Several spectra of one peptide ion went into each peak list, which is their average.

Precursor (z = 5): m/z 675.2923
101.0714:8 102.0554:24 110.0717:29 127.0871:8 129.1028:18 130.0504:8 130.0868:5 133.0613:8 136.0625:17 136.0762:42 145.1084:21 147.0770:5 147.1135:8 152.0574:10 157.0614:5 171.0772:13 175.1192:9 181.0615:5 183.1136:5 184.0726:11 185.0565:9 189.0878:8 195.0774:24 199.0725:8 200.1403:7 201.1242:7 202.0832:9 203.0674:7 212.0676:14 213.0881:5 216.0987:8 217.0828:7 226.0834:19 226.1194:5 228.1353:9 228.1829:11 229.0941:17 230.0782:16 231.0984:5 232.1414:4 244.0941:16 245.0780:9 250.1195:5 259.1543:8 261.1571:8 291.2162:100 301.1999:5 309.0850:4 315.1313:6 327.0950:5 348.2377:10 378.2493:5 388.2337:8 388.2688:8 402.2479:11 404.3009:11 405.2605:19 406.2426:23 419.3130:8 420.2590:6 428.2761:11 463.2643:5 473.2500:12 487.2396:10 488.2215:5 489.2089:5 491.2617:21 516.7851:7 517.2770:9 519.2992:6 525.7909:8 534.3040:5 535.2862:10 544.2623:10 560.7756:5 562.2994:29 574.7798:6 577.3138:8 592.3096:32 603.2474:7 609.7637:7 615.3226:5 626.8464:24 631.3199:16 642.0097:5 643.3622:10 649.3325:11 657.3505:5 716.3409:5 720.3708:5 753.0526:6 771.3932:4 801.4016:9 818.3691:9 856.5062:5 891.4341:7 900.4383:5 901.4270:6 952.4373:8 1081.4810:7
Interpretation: [+144.1021]-STSAASTSDEIS[+79.9663]GSEGPSTESTSTGNQGEDK[+144.1021]
P(correct): 20%
Not ruled out: [+144.1021]-STSAASTSDEISGS[+79.9663]EGPSTESTSTGNQGEDK[+144.1021] (15%); [+144.1021]-STSAASTSDEISGSEGPS[+79.9663]TESTSTGNQGEDK[+144.1021] (15%); [+144.1021]-STSAASTSDEISGSEGPSTES[+79.9663]TSTGNQGEDK[+144.1021] (15%)
Positional isomers that this scan does not fully resolve.
What each peak is, assuming the first: y_1+ (291.2162), y_2+ (406.2426), y_3+ (535.2862), y_4+ (592.3096), y_5+ (720.3708), y_7+ (891.4341), b_1+ (232.1414), b_4+ (491.2617), b_5+ (562.2994), b_6+ (649.3325), b_9+ (952.4373), b_10+ (1081.4810), y_2-H2O+ (388.2337), y_3-H2O+ (517.2770), b_4-H2O+ (473.2500), b_6-H2O+ (631.3199), a_4+ (463.2643), a_5+ (534.3040), int. QGE (315.1313), immonium Q (101.0714), immonium E (102.0554), tag ion (145.1084)

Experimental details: Sample organism: Plasmodium falciparum. Fragment ions were generated by HCD.